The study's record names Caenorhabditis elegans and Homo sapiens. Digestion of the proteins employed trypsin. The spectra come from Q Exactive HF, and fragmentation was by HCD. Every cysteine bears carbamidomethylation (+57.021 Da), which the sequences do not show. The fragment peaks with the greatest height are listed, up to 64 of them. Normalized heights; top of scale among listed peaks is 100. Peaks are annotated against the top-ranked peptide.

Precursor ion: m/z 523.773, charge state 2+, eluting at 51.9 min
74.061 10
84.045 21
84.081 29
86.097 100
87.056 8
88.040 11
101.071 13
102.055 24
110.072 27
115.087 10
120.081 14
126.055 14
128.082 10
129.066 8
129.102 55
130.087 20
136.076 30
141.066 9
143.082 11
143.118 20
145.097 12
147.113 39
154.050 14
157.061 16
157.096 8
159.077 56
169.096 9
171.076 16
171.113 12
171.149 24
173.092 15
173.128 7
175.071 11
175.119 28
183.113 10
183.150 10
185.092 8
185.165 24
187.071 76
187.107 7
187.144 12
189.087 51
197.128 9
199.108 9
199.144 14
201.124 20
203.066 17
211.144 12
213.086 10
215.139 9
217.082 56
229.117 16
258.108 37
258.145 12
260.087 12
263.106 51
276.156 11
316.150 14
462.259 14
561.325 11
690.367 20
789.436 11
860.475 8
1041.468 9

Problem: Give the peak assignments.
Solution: {"y1 +K": 147.113, "y2 +E": 276.156, "y4 +SV": 462.259, "y5 +V": 561.325, "y6 +E": 690.367, "y7 +V": 789.436, "y8 +A": 860.475, "b2 +DA": 187.071, "b3 +A": 258.108, "y1-H2O": 129.102, "y1-NH3": 130.087, "y2-H2O": 258.145, "a1": 88.040, "a2": 159.077, "int. EVS": 316.150, "Imm-E-H2O": 84.045, "Imm-K-NH3": 84.081, "Imm-E": 102.055}

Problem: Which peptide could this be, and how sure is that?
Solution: DAAVEVSVEK
Confidence: near certain
Could also be: none close

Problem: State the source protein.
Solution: SAP domain-containing protein (acin-1, P91156, Caenorhabditis elegans), residues 164 to 173.

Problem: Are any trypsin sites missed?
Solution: No, none.

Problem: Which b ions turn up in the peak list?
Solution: b2 and b3.